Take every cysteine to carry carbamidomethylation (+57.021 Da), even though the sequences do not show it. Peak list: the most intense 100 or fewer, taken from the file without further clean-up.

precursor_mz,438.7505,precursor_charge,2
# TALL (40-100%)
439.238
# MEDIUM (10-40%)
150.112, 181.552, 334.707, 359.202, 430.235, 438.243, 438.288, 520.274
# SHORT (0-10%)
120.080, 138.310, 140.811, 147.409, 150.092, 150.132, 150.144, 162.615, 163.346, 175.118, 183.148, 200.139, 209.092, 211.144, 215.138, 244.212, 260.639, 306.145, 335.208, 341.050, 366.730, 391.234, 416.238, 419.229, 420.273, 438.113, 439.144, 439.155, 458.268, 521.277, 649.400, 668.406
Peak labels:
175.118 y1
359.202 y3
458.268 y4
668.406 y6
334.707 y6^2+
209.092 b2
306.145 b3
419.229 b4
391.234 a4
430.235 p-NH3^2+
335.208 y6^2+ iso1
Putative IDs:
* [Gln->pyro-Glu]-QPPLVPSR (prob. 99%)
Mods: cyclisation to pyroglutamate on the N-terminus
Chemical formula: C40H65N11O11
Calculated monoisotopic mass: 875.4865 Da
Bond coverage: 5 of 7
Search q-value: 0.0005
Measured neutral mass: 875.486 Da

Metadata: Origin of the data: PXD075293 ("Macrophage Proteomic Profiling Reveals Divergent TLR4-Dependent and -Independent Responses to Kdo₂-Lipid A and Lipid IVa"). The material is from Mus musculus. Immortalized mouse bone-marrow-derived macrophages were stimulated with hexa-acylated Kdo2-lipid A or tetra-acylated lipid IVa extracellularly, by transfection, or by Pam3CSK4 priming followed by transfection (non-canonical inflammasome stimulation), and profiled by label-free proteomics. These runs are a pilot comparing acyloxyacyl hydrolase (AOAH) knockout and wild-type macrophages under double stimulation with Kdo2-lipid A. The sample: strain: immortalized bone-marrow-derived macrophages (iBMDM); material: cells; genotype: AOAH knockout; treatment: Pam3CSK4 priming then transfected Kdo2-lipid A (double stimulation); time: 6 h priming then 24 h transfection. Peptides were produced with trypsin as the protease. MS/MS on LTQ Orbitrap Elite, fragmentation by HCD.